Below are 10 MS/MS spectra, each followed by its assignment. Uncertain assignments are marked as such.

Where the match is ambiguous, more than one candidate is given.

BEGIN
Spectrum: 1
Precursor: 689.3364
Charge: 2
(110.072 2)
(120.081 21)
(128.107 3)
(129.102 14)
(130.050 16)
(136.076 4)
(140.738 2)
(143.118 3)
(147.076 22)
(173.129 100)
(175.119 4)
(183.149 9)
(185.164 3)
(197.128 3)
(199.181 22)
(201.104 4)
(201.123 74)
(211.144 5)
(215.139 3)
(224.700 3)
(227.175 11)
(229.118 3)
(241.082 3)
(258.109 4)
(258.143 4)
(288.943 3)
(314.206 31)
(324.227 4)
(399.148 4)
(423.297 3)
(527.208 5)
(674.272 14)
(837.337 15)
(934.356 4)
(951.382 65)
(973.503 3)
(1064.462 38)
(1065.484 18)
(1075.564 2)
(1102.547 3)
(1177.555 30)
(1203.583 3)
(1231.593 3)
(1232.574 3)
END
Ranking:
  SILLNYFQTEQ plus a sodium ion in place of a proton (+21.982 Da), site not determined (strong, 90%)
Species: Verticillium dahliae
Labelled peaks: y1+ +Q at 147.076 | y3+ +TE[Cation:Na] at 399.148 | y4+ +Q at 527.208 | y5+ +F at 674.272 | y6+ +Y at 837.337 | y7+ +N at 951.382 | y8+ +L at 1064.462 | y9+ +L at 1177.555 | b2+ +SI at 201.123 | b3+ +L at 314.206 | b10+ at 1231.593 | y1-NH3+ at 130.050 | y7-NH3+ at 934.356 | a2+ at 173.129 | int IL-CO at 199.181 | int IL at 227.175 | imm F at 120.081 | imm Y at 136.076

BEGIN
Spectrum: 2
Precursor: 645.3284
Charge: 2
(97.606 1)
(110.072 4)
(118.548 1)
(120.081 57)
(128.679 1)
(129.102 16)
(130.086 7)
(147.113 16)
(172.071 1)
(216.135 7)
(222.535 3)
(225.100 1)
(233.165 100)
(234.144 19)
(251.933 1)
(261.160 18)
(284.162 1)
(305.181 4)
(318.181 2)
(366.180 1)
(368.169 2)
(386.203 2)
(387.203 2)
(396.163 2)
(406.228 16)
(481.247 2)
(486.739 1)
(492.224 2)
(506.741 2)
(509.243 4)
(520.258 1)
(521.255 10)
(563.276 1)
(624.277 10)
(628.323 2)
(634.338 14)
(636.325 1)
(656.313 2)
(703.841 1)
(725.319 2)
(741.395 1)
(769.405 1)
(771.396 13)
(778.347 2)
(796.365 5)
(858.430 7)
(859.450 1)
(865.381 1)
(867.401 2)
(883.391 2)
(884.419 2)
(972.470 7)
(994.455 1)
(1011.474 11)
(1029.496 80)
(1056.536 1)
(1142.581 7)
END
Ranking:
  FIGNSHLDTASK (very strong, 99%)
Modifications: none | Species: Verticillium dahliae
Labelled peaks: y1+ +K at 147.113 | y2+ +S at 234.144 | y3+ +A at 305.181 | y4+ +T at 406.228 | y5+ +D at 521.255 | y6+ +L at 634.338 | y7+ +H at 771.396 | y7++ at 386.203 | y8+ +S at 858.430 | y9+ +N at 972.470 | y9++ at 486.739 | y10+ +G at 1029.496 | y11+ +I at 1142.581 | b2+ +FI at 261.160 | b3+ +G at 318.181 | b6+ +NSH at 656.313 | b7+ +L at 769.405 | b8+ +D at 884.419 | y1-H2O+ at 129.102 | y1-NH3+ at 130.086 | y2-H2O+ at 216.135 | y10-H2O+ at 1011.474 | y10-NH3++ at 506.741 | b8-NH3+ at 867.401 | a2+ at 233.165 | a6+ at 628.323 | precursor-H2O++ at 636.325 | int GN at 172.071 | int GNSH at 396.163 | imm H at 110.072 | imm F at 120.081

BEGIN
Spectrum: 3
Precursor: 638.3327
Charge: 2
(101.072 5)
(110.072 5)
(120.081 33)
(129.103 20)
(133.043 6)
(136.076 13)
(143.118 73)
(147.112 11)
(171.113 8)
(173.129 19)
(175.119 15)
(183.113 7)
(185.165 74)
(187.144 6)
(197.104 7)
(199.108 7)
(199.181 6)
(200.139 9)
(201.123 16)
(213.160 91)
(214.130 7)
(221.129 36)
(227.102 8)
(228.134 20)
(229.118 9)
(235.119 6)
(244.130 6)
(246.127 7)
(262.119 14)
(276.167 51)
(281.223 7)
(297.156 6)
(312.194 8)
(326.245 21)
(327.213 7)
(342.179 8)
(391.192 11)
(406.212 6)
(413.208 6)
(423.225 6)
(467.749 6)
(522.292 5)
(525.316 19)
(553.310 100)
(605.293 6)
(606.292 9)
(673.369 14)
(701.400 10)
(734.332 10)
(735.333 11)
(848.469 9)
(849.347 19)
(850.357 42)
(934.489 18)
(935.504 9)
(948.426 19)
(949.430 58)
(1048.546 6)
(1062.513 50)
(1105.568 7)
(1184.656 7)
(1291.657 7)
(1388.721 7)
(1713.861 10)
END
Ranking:
  [Carbamidomethyl]-LGNPTVDVFEK (moderate, 70%)
  none of these (very weak, 30%)
Labelled peaks: y1+ +K at 147.112 | y3+ +FE at 423.225 | y4+ +V at 522.292 | y8+ at 934.489 | y8++ at 467.749 | y9+ +N at 1048.546 | y10+ +G at 1105.568 | b1+ +[Carbamidomethyl]-L at 171.113 | b2+ +G at 228.134 | b3+ +N at 342.179 | y1-H2O+ at 129.103 | a1+ at 143.118 | a2+ at 200.139 | imm F at 120.081

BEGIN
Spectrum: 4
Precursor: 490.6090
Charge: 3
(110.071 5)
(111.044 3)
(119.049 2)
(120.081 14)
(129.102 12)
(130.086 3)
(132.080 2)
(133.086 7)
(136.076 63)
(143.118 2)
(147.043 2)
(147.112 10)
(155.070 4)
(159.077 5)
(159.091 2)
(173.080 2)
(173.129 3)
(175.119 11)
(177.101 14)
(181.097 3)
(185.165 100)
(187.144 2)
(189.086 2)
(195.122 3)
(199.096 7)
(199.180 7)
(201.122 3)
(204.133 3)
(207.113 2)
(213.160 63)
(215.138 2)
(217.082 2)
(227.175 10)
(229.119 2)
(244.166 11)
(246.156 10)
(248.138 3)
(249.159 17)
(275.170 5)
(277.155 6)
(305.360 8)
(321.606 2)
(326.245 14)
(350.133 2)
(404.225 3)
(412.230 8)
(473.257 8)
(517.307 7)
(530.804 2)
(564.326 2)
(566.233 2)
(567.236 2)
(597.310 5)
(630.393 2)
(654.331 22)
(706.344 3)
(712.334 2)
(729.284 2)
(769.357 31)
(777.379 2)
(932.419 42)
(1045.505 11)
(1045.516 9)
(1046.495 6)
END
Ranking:
  VLLVLYDGGQH[Carbamidomethyl]AK (weak, 60%)
  none of these (weak, 40%)
Labelled peaks: y1+ +K at 147.112 | y3+ +H[Carbamidomethyl]A at 412.230 | y5+ +GQ at 597.310 | y6+ +G at 654.331 | y7+ +D at 769.357 | y8+ +Y at 932.419 | y9+ +L at 1045.505 | b2+ +VL at 213.160 | b3+ +L at 326.245 | y1-H2O+ at 129.102 | y1-NH3+ at 130.086 | y2-NH3+ at 201.122 | a2+ at 185.165 | int LL-CO at 199.180 | int LL at 227.175 | int LY-CO at 249.159 | int LY at 277.155 | imm H at 110.071 | imm Y at 136.076

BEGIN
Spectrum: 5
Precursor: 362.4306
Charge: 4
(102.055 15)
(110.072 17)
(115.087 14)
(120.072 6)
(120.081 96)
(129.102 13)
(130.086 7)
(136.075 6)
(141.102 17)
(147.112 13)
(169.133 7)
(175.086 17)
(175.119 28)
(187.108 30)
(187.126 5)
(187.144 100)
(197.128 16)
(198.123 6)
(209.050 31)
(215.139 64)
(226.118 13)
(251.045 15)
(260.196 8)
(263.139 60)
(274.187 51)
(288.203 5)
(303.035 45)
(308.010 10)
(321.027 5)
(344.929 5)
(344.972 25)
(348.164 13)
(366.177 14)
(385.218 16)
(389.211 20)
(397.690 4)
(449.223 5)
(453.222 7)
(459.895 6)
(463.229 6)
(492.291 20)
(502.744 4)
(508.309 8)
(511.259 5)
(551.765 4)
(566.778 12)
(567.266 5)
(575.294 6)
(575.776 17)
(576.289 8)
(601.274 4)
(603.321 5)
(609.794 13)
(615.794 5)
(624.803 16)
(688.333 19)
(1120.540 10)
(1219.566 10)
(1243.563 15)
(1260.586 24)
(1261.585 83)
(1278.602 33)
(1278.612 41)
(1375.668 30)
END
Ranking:
  APQENISLGPQVR, carrying a calcium ion in place of two protons (+37.947 Da) at an undetermined site (strong, 90%)
Species: Verticillium dahliae
Labelled peaks: y1+ +R at 175.119 | y2+ +V at 274.187 | y9++ at 492.291 | y10++ +E[Cation:Ca] at 575.776 | y11+ +Q at 1278.612 | y12+ +P at 1375.668 | y12++ at 688.333 | y3-NH3+ at 385.218 | y10-H2O++ at 566.778 | y10-NH3++ at 567.266 | y11-H2O+ at 1260.586 | y11-NH3+ at 1261.585 | a2+ at 141.102

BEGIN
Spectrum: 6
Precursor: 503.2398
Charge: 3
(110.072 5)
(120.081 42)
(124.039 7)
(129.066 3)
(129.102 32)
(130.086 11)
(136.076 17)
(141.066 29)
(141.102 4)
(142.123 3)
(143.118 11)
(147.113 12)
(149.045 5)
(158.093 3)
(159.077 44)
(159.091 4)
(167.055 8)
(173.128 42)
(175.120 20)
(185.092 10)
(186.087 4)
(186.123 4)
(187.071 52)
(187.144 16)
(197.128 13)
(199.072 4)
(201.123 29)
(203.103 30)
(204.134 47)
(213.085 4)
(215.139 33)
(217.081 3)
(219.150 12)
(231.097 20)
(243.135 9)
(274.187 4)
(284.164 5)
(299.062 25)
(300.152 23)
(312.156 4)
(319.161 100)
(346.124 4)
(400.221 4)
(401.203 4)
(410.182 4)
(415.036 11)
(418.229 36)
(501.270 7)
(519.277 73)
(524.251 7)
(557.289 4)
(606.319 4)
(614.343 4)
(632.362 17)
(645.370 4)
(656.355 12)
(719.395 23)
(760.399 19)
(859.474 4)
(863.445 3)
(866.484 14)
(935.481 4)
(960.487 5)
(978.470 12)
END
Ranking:
  GEITEDGSSLTVN[Deamidated]GK (very strong, 99%)
Modifications: deamidation on N13
Labelled peaks: y1+ +K at 147.113 | y2+ +G at 204.134 | y3+ +N[Deamidated] at 319.161 | y4+ +V at 418.229 | y5+ +T at 519.277 | y6+ +L at 632.362 | y7+ +S at 719.395 | y9+ +GS at 863.445 | y10+ +D at 978.470 | b2+ +GE at 187.071 | b3+ +I at 300.152 | b4+ +T at 401.203 | y1-H2O+ at 129.102 | y1-NH3+ at 130.086 | y2-H2O+ at 186.123 | y4-H2O+ at 400.221 | y5-H2O+ at 501.270 | a2+ at 159.077 | int SL-CO at 173.128 | int IT-CO at 187.144 | int IT-H2O at 197.128 | int SL at 201.123 | int TE-CO at 203.103 | int TE-H2O at 213.085 | int IT at 215.139 | int TE at 231.097 | int EI at 243.135 | int TED at 346.124

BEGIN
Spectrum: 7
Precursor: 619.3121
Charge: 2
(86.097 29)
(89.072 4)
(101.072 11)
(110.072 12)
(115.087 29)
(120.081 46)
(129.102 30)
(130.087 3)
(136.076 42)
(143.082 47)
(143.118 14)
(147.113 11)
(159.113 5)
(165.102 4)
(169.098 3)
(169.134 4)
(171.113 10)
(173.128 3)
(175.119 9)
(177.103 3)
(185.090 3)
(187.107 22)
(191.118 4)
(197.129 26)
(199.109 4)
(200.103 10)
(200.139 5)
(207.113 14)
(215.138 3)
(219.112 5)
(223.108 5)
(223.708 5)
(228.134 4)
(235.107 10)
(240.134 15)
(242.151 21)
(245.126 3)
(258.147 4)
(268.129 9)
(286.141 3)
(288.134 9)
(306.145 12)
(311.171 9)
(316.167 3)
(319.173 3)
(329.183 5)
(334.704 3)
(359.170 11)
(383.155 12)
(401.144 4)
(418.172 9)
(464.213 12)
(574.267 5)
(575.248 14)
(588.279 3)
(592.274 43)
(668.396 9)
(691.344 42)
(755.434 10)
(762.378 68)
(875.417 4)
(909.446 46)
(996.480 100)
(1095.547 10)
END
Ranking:
  AAVSFAVQN[Ammonia-loss]GYK (moderate, 70%)
  none of these (very weak, 30%)
Labelled peaks: y1+ +K at 147.113 | y4+ +N[Ammonia-loss]GY at 464.213 | y5+ +Q at 592.274 | y6+ +V at 691.344 | y7+ +A at 762.378 | y8+ +F at 909.446 | y9+ +S at 996.480 | y10+ +V at 1095.547 | b2+ +AA at 143.082 | b3+ +V at 242.151 | b4+ +S at 329.183 | y1-H2O+ at 129.102 | y1-NH3+ at 130.087 | y5-NH3+ at 575.248 | b4-H2O+ at 311.171 | a2+ at 115.087 | int AV-CO at 143.118 | int VS-CO at 159.113 | int VS-H2O at 169.098 | int AV at 171.113 | int VS at 187.107 | int FA-CO at 191.118 | int VQ-CO at 200.139 | int SF-CO at 207.113 | int FA at 219.112 | int VQ at 228.134 | int SF at 235.107 | int AVS-H2O at 240.134 | int AVS at 258.147 | int SFA-H2O at 288.134 | int SFA at 306.145 | imm Q at 101.072 | imm F at 120.081 | imm Y at 136.076

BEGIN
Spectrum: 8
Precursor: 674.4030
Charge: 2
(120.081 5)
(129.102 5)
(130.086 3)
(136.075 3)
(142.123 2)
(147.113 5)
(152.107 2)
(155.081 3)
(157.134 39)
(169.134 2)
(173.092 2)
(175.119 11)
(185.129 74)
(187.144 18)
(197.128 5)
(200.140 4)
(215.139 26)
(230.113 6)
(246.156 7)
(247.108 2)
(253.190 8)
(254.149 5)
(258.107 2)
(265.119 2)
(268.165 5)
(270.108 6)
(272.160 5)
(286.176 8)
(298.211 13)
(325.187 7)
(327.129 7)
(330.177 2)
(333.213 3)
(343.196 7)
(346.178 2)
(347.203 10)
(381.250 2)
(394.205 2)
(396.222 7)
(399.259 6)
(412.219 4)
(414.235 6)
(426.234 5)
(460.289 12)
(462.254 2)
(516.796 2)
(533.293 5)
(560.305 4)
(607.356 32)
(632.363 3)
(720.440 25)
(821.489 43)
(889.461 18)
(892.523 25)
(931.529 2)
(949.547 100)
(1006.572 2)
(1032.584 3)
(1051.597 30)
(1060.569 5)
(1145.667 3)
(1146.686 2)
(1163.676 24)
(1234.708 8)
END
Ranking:
  LALTGATLFLTAR (very strong, 99%)
Modifications: none
Labelled peaks: y1+ +R at 175.119 | y2+ +A at 246.156 | y3+ +T at 347.203 | y4+ +L at 460.289 | y5+ +F at 607.356 | y6+ +L at 720.440 | y7+ +T at 821.489 | y8+ +A at 892.523 | y9+ +G at 949.547 | y11+ +LT at 1163.676 | y12+ +A at 1234.708 | b2+ +LA at 185.129 | b3+ +L at 298.211 | b4+ +T at 399.259 | y3-NH3+ at 330.177 | y9-H2O+ at 931.529 | y10-H2O+ at 1032.584 | y10-H2O++ at 516.796 | y11-H2O+ at 1145.667 | b4-H2O+ at 381.250 | a2+ at 157.134 | int AT-H2O at 155.081 | int AT at 173.092 | int LT-CO at 187.144 | int LT-H2O at 197.128 | int LT at 215.139 | int TGA at 230.113 | int LTG-H2O at 254.149 | int ALT-H2O at 268.165 | int LTG at 272.160 | int ALT at 286.176 | int ALTG at 343.196 | imm F at 120.081

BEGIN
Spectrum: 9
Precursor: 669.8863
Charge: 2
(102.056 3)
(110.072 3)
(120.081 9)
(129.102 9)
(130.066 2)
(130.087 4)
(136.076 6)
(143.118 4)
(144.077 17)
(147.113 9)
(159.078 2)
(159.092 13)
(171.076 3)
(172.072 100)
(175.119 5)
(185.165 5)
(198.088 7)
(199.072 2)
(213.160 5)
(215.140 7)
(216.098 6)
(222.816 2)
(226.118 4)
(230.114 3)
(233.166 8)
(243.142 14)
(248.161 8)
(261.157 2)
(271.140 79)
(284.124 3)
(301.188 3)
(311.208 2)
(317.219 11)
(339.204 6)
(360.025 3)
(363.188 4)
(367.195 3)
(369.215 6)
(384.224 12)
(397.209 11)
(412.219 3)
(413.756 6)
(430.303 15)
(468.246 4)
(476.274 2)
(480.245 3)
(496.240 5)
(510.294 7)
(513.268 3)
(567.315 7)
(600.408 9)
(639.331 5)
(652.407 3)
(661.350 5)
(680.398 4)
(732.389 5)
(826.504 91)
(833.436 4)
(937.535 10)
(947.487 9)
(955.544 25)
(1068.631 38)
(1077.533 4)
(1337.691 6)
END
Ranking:
  [Carbamidomethyl]-GGVLEPEGIIGIK (moderate, 65%)
  none of these (very weak, 35%)
Labelled peaks: y1+ +K at 147.113 | y3+ +GI at 317.219 | y4+ +I at 430.303 | y6+ +GI at 600.408 | y8+ +PE at 826.504 | y8++ at 413.756 | y9+ +E at 955.544 | y10+ +L at 1068.631 | b2+ +[Carbamidomethyl]-GG at 172.072 | b3+ +V at 271.140 | b4+ +L at 384.224 | b5+ +E at 513.268 | y1-H2O+ at 129.102 | y1-NH3+ at 130.087 | y9-H2O+ at 937.535 | a2+ at 144.077 | int VL-CO at 185.165 | int VL at 213.160 | int PEG at 284.124 | int PEGI at 397.209 | int PEGII at 510.294 | int PEGIIG at 567.315 | imm E at 102.056

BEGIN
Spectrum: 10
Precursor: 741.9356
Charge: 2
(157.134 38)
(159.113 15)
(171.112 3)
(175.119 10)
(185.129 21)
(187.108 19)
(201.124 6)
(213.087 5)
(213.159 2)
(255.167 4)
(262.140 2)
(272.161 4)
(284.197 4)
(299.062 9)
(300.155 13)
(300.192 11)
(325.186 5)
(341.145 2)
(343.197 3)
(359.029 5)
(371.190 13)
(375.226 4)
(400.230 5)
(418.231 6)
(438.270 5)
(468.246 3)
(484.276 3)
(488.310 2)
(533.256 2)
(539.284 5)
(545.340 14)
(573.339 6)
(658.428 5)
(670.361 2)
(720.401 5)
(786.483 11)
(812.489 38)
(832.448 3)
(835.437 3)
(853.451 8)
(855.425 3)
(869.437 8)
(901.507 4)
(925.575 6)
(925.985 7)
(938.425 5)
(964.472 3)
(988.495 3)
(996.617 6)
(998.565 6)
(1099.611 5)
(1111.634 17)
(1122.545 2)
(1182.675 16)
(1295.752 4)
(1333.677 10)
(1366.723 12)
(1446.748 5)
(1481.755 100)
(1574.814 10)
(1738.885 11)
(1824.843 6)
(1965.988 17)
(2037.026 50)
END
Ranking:
  SVLADALPNLLLDK at M+1 (very strong, 99%)
Modifications: none
Labelled peaks: y2+ +DK at 262.140 | y3+ +L at 375.226 | y4+ +L at 488.310 | y7+ +PNL at 812.489 | y8+ +L at 925.575 | y9+ +A at 996.617 | y10+ +D at 1111.634 | y11+ +A at 1182.675 | y12+ +L at 1295.752 | b2+ +SV at 187.108 | b3+ +L at 300.192 | b5-H2O+ at 468.246 | b6-H2O+ at 539.284 | a2+ at 159.113 | int VLA at 284.197 | int LAD at 300.155 | int LPN at 325.186 | int LADA at 371.190 | int LPNL at 438.270

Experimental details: The sample originates from Verticillium dahliae JR2. Mycelia grown 2 days in simulated xylem medium in light; GFP-trap pull-down; chloroform-methanol extraction; trypsin digestion with RapiGest; StageTip cleanup; LC-MS/MS on Q Exactive HF (HCD); MaxQuant/Perseus label-free analysis. The proteins had been digested by trypsin. Instrument: Q Exactive HF. Processing: isotope clusters collapsed and converted to charge 1; other peaks left as measured.